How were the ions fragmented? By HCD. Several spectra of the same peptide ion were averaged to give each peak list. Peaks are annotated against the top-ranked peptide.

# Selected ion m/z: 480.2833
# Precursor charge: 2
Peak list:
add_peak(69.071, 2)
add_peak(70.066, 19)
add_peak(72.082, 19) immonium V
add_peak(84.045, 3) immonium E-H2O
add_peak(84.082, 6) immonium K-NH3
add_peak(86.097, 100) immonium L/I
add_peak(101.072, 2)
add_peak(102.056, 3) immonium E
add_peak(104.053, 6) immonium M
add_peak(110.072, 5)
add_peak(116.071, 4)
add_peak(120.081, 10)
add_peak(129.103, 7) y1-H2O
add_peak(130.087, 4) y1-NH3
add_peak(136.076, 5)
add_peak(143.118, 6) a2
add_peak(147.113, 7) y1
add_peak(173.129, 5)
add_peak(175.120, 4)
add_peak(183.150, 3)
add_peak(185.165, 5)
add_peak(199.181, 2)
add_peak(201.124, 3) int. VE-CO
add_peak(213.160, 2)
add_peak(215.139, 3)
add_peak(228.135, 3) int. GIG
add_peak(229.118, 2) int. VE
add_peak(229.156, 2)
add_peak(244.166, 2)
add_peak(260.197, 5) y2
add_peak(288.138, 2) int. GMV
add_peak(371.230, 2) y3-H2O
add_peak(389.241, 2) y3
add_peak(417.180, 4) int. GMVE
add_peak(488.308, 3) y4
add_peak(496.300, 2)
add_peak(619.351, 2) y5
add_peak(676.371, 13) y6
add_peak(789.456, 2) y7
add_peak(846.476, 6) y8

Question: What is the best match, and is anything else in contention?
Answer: LGIGMVEIK
Probability: 0.99
Other contenders: none